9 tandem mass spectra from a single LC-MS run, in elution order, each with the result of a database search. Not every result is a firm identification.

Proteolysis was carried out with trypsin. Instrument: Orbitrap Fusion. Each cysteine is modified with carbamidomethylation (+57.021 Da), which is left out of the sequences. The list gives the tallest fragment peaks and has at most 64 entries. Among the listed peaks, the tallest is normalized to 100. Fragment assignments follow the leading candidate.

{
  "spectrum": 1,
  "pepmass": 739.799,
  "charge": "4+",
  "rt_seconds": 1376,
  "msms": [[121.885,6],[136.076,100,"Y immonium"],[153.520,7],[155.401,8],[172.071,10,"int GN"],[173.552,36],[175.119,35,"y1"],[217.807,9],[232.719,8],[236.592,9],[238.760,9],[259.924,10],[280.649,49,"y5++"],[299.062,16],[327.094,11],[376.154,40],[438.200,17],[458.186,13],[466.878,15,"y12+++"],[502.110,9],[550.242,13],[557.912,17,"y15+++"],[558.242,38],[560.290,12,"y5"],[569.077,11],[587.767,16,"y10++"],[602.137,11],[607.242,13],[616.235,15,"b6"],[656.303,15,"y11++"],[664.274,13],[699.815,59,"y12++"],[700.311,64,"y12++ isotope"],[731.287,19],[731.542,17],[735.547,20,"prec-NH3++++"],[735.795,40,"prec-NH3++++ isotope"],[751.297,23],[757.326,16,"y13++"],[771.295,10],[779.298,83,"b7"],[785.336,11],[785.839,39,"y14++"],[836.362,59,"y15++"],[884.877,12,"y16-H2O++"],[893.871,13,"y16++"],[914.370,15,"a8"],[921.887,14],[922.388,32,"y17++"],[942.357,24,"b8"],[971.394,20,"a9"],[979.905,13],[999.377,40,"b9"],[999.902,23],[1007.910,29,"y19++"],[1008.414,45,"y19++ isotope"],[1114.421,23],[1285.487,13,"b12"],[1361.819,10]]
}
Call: GDDRDGYYGNGDTGDSHQQNEN[Deamidated]GGRDR
Probability: 0.95
Also possible: -
Mods: deamidation on N22
Measured neutral mass: 2955.167 Da

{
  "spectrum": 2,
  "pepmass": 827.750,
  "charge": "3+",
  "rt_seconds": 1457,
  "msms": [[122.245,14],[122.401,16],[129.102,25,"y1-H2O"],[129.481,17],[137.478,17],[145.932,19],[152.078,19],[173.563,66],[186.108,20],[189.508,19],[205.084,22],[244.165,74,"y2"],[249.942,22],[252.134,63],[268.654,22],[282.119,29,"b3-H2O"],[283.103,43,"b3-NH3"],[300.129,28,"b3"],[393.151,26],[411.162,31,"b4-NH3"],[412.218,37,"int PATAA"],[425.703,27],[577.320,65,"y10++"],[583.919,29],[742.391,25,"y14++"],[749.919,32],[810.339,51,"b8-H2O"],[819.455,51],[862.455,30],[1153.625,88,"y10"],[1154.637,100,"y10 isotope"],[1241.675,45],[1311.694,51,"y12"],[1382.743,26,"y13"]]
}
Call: QNGQEAEAPATAASPTQQQQAKPK isolated at M+2
Probability: 0.90
Also possible: -
Mods: none
Measured neutral mass: 2480.228 Da (M+2 peak)

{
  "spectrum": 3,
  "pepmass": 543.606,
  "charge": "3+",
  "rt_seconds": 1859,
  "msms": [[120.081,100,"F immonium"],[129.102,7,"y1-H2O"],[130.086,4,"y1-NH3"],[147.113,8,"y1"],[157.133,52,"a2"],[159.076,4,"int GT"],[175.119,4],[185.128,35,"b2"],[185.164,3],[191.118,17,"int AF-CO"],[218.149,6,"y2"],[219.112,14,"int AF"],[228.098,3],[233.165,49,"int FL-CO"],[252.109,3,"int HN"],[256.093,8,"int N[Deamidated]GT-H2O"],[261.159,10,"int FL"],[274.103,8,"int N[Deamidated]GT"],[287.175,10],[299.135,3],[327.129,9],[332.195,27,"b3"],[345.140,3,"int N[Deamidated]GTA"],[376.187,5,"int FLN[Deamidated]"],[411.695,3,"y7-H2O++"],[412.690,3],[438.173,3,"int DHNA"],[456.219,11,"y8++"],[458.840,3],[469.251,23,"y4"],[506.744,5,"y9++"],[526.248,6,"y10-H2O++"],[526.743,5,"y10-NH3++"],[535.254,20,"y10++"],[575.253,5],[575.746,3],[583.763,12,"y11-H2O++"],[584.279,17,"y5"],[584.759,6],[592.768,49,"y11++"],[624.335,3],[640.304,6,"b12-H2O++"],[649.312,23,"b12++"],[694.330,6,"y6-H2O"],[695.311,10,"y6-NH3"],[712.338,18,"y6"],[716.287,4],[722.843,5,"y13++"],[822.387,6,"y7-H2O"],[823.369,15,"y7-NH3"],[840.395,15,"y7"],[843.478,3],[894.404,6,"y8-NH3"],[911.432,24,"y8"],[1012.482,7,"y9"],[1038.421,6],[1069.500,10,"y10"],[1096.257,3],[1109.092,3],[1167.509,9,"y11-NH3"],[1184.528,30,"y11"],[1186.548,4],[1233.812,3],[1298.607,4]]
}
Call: LAFLN[Deamidated]GTAQQDHNAK
Probability: 0.99
Also possible: -
Mods: deamidation on N5
Measured neutral mass: 1627.796 Da

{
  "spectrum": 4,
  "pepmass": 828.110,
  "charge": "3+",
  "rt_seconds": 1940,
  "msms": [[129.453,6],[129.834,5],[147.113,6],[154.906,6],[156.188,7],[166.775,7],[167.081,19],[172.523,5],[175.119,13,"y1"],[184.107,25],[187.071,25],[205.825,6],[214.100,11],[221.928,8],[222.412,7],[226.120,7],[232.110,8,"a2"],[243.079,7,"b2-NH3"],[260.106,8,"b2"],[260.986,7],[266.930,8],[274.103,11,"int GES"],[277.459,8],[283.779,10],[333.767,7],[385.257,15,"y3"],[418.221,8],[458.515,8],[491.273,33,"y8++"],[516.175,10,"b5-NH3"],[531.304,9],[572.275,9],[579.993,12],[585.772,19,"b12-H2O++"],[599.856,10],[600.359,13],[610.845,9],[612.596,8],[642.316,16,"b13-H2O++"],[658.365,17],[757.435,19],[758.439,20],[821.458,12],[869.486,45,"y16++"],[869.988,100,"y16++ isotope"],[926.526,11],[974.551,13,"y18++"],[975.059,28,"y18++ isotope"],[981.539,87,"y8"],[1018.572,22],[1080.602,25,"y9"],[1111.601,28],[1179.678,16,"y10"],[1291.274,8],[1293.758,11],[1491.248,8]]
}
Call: QMGESPLPGGPHLVVPPHHQPLR isolated at M+2
Probability: 0.90
Also possible: -
Mods: none
Measured neutral mass: 2481.308 Da (M+2 peak)

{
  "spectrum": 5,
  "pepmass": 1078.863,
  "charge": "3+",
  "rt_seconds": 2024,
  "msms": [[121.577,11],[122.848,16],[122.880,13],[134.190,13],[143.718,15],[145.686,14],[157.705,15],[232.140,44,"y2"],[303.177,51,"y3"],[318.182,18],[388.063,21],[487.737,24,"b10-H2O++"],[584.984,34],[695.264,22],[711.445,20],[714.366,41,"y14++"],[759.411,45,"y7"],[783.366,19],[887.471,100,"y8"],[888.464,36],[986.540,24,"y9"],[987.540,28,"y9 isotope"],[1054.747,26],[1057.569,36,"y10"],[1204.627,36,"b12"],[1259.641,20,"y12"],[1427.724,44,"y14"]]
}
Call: NSHLGPPTSTVISDQSANPASDAVQNQTLAGR isolated at M+1
Probability: 0.80
Also possible: NSHLGPPTSTVISDQSAN[Deamidated]PASDAVQNQTLAGR 0.10
Measured neutral mass: 3233.567 Da (M+1 peak)

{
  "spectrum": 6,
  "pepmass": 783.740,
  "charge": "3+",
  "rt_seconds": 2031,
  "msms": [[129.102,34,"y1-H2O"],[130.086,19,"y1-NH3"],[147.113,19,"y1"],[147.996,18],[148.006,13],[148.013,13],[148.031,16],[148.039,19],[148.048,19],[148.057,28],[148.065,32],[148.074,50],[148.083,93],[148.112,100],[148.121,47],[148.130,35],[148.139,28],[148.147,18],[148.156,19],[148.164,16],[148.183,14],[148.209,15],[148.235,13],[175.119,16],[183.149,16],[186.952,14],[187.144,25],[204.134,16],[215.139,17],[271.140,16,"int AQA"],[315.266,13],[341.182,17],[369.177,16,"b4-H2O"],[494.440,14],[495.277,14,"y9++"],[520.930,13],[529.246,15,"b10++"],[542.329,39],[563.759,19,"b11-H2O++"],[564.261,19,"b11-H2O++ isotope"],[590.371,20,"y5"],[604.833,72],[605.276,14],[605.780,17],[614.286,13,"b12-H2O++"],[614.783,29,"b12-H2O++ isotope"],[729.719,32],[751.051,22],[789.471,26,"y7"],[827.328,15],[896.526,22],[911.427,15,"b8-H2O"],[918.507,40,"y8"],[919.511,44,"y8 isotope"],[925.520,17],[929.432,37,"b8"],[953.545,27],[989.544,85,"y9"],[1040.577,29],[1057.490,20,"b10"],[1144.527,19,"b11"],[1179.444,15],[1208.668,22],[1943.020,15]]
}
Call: ESAVRQEEAGSTLAEAQAMLKK isolated at M+2
Probability: 0.90
Also possible: -
Mods: none
Measured neutral mass: 2348.198 Da (M+2 peak)

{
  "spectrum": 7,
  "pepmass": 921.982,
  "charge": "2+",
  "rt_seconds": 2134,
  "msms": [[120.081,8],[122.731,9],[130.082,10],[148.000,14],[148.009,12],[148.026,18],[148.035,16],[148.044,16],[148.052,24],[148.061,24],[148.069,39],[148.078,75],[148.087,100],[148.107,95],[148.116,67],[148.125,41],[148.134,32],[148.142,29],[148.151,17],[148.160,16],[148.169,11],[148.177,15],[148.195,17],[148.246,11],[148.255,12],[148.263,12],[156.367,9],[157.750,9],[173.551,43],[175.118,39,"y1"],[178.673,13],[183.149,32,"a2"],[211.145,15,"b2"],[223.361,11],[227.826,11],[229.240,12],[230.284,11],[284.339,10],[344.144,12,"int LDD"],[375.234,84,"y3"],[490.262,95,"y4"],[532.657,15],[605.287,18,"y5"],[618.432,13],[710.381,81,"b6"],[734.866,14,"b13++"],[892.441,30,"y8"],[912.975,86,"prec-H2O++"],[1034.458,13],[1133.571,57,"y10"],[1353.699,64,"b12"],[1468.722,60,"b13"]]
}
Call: PILRDDQISSLDDISR
Probability: 0.90
Also possible: -
Mods: none
Measured neutral mass: 1841.949 Da

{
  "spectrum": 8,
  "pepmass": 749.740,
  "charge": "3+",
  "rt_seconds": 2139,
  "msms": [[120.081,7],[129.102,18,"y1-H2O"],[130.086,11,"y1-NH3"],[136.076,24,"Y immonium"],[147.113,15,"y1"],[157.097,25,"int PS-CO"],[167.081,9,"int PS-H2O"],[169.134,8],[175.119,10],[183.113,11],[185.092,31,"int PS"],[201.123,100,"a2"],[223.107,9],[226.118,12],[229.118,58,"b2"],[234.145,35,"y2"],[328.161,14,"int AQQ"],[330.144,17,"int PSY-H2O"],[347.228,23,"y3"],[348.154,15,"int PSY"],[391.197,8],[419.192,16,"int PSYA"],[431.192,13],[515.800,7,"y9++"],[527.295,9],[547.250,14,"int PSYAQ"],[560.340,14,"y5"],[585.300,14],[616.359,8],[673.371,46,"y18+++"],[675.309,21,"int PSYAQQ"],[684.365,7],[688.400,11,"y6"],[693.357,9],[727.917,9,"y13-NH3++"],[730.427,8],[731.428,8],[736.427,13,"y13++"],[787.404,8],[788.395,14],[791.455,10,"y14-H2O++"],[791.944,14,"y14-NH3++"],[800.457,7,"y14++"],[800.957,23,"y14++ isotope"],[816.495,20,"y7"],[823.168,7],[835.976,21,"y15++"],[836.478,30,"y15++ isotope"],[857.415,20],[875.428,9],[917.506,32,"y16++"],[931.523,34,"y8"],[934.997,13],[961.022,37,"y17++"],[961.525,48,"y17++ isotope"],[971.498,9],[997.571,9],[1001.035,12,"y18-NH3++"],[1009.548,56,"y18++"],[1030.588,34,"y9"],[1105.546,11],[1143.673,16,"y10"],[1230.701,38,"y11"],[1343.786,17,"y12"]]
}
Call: VEPSYAQQLSIVDKQNVLSK isolated at M+1
Probability: 0.99
Also possible: -
Mods: none
Measured neutral mass: 2246.198 Da (M+1 peak)

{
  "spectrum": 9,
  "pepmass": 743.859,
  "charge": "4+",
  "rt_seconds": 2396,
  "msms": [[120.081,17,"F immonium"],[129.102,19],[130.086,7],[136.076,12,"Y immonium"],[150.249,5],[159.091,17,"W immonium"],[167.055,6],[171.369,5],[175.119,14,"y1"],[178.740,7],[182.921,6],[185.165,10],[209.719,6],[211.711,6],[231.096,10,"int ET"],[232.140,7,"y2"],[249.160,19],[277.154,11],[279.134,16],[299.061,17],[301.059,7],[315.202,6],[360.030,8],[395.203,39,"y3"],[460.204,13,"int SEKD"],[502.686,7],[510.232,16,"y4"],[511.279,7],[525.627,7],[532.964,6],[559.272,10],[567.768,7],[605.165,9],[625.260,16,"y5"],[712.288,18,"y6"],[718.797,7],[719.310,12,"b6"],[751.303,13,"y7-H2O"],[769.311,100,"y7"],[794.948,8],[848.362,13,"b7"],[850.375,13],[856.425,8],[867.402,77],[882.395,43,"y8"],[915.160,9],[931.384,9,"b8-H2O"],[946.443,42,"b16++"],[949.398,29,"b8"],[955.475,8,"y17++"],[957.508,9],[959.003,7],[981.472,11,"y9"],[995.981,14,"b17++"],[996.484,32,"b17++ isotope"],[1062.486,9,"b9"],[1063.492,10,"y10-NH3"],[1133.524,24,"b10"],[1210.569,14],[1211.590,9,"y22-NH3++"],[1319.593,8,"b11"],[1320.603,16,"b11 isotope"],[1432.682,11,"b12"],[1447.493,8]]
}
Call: FNRDADETIAWISEKDVVLGSDDYGR isolated at M+1
Probability: 0.99
Also possible: -
Mods: none
Measured neutral mass: 2971.407 Da (M+1 peak)